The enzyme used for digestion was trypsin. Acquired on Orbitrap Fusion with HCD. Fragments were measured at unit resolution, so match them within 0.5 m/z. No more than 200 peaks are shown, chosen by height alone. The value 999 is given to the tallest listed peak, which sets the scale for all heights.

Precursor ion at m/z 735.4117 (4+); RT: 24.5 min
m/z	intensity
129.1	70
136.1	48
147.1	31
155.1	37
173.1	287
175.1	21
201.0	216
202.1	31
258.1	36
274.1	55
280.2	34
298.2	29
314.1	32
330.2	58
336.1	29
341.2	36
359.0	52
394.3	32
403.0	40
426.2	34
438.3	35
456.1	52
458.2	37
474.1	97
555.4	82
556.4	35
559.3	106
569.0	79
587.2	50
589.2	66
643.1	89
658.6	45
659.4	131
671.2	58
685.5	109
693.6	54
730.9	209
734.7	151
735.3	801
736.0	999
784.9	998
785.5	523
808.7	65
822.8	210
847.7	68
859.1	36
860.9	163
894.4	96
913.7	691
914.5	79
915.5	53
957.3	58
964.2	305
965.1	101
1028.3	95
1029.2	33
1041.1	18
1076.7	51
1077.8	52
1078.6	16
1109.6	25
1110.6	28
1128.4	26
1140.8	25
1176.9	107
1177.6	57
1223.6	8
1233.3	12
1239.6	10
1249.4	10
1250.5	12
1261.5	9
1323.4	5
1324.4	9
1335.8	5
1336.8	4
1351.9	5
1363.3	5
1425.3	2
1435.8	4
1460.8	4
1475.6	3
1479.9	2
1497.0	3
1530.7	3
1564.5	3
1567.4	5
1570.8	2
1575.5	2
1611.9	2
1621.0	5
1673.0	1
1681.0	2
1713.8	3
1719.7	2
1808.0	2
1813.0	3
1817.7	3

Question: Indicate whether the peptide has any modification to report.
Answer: Negative.

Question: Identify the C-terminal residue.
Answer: Arginine, R.

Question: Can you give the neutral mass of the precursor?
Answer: Subtract 1.00728 from the m/z and multiply the result by 4: 2937.618 Da.

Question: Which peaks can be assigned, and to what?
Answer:
y20+++	784.9
y24+++	913.7
b8+	785.5
y16++ or b18++	964.2
a2+	173.1
b2+	201.0
y21+++	822.8
precursor-H2O++++	730.9
y22+++	860.9
y5+	659.4
y20++	1176.9
a6+	559.3
b5+	474.1
y17++	1028.3
y16+++ or b18+++	643.1
b11++ or y9++	555.4
y5++	330.2
b4+	359.0
y18++	1077.8
b5-H2O+	456.1
b20++	1076.7
b6+	587.2
y14++	859.1
b3+	258.1
b4-H2O+	341.2
y6++	394.3
y19++	1128.4
b21++	1140.8
y1+	175.1

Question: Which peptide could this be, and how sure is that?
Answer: AEGTDIPTVKPLKPRPEPPKKPSNWR
Confidence: very high

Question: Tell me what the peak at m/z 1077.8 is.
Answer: Peak m/z 1077.8 -> y18++: the last 18 residues (VKPLKPRPEPPKKPSNWR), charge 2+.

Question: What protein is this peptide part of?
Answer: Zinc finger C2HC domain-containing protein 1A (Zc2hc1a, Q8BJH1), residues 56 to 81.

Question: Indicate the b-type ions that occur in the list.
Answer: b2, b3, b4, b5, b6, b8, b20 and b21.

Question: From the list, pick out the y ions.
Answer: y1, y5, y6, y14, y17, y18, y19, y20, y21, y22 and y24.